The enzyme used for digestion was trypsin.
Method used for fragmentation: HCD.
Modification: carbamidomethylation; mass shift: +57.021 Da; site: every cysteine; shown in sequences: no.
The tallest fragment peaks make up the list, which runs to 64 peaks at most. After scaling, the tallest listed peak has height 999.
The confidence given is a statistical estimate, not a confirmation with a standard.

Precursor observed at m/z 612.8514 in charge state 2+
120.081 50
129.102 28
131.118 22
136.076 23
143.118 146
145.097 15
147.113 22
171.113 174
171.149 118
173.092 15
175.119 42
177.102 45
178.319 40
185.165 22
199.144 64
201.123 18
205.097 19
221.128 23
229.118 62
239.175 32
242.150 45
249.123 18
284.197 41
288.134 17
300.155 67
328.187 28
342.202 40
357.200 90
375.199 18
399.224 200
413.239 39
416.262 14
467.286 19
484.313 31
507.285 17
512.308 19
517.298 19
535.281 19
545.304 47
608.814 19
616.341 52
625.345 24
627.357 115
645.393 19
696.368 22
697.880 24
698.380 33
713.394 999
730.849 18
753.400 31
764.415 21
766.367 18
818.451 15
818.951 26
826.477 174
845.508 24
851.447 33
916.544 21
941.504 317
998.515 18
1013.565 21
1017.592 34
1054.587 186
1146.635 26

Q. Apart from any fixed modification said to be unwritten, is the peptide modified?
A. No, nothing to report.

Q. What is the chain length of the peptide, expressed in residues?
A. Peptide length = 12 residues.

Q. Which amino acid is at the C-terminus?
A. R, arginine.

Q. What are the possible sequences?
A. AVIDLPAGLAER (near certain)

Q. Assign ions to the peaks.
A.
ion	m/z
a2	143.118
b2	171.113
y1	175.119
internal-ID-CO	201.123
internal-ID	229.118
internal-AGL	242.150
b3	284.197
internal-VID	328.187
internal-IDL	342.202
y7(2+)	357.200
y3	375.199
b4	399.224
a5	484.313
b5	512.308
y5	545.304
y6	616.341
y7-NH3	696.368
y7	713.394
y8	826.477
y9	941.504
y10	1054.587